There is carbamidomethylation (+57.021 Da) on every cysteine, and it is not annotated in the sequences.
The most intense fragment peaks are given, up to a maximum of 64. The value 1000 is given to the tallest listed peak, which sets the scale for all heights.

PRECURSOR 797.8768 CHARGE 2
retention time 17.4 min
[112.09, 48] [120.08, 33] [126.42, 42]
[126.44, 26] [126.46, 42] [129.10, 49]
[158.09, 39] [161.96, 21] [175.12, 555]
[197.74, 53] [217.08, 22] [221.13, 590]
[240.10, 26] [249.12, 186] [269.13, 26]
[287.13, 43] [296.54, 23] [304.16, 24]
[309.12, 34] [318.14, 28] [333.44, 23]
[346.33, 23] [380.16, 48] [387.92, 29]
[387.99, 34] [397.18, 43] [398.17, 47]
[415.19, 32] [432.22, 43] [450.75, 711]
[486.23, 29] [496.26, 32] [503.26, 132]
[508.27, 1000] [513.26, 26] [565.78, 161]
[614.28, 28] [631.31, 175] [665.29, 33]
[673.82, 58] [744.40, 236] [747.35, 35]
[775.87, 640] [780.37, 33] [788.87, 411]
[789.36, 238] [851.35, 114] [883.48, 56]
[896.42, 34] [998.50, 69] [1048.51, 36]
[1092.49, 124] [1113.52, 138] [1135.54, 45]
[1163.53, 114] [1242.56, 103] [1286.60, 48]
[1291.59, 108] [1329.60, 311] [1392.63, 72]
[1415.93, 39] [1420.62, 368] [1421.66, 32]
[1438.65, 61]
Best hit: TFSEDDRIQAQER
Estimated confidence: secure, 99%
Molecular formula: C65H103N21O26
Share of listed intensity explained: 80%
Cleavages seen: 11 of 12
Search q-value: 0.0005
From protein: J domain-containing protein (SMACR_01211, A0A8S8ZQ27)
Taxon: Sordaria macrospora
Observed mass: 1593.739 Da
Peak annotations:
[112.09, 48][R-17 immonium] [120.08, 33][F immonium] [126.42, 42][none]
[126.44, 26][none] [126.46, 42][none] [129.10, 49][none]
[158.09, 39][y1-17] [161.96, 21][none] [175.12, 555][y1]
[197.74, 53][none] [217.08, 22][SE internal] [221.13, 590][a2]
[240.10, 26][none] [249.12, 186][b2] [269.13, 26][none]
[287.13, 43][y2-17] [296.54, 23][none] [304.16, 24][y2]
[309.12, 34][none] [318.14, 28][b3-18] [333.44, 23][none]
[346.33, 23][none] [380.16, 48][none] [387.92, 29][none]
[387.99, 34][none] [397.18, 43][none] [398.17, 47][none]
[415.19, 32][y3-17] [432.22, 43][y3] [450.75, 711][y7^2]
[486.23, 29][y4-17] [496.26, 32][none] [503.26, 132][y4]
[508.27, 1000][y8^2] [513.26, 26][none] [565.78, 161][y9^2]
[614.28, 28][y5-17] [631.31, 175][y5] [665.29, 33][none]
[673.82, 58][y11^2] [744.40, 236][y6] [747.35, 35][y12^2]
[775.87, 640][none] [780.37, 33][none] [788.87, 411][p-18^2]
[789.36, 238][p-17^2] [851.35, 114][b7] [883.48, 56][y7-17]
[896.42, 34][none] [998.50, 69][y8-17] [1048.51, 36][none]
[1092.49, 124][b9] [1113.52, 138][y9-17] [1135.54, 45][a10]
[1163.53, 114][b10] [1242.56, 103][y10-17] [1286.60, 48][none]
[1291.59, 108][b11] [1329.60, 311][y11-17] [1392.63, 72][a12]
[1415.93, 39][none] [1420.62, 368][b12] [1421.66, 32][none]
[1438.65, 61][none]

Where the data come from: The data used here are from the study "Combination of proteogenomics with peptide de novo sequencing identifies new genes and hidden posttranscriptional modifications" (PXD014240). The sample under study is from Sordaria macrospora. The sample: strain: R19027 (wild type); genotype: wild type; genome: PRJNA391581; material: mycelium; time: 7 days; medium: BMM liquid medium; method: trypsin digestion, pH 8. The sample was digested using trypsin.